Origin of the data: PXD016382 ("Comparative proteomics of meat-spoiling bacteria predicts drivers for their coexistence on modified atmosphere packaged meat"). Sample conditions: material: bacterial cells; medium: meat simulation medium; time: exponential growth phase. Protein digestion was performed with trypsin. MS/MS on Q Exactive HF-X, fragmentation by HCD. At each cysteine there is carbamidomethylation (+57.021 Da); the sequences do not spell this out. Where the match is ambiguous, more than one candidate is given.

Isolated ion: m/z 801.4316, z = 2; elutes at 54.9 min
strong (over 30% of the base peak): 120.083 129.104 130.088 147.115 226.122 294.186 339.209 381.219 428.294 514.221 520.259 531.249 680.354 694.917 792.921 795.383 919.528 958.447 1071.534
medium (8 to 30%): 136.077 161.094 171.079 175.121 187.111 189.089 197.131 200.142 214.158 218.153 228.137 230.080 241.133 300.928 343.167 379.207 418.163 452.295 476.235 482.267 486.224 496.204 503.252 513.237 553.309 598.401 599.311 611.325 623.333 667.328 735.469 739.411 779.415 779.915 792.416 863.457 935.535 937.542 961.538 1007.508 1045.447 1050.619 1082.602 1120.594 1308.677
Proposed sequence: TRFDFPVSGLTSFK
Estimated probability: 0.99
Alternative assignments: -
Modifications: none
Molecular formula: C75H112N18O21
Matched intensity: 35%
Cleavages seen: 8 of 13
From protein: Trehalose operon repressor (treR, A0A1D2K5J6)
Species: Brochothrix thermosphacta
Residues whose order the peaks leave open: T1-D4, P6-V7, S8-G9
Fragment assignments: y1 147.115 | b4 520.259 | y1-H2O 129.104 | F immonium 120.083 | y3 381.219 | y2 294.186 | y1-NH3 130.088 | precursor-NH3 2+ 792.921 | b9 1007.508 | y4 482.267 | y10 1082.602 | b5 667.328 | y7 739.411 | y9 935.535 | b7 863.457 | b10 1120.594 | b2-NH3 241.133 | b12 1308.677 | b11 2+ 611.325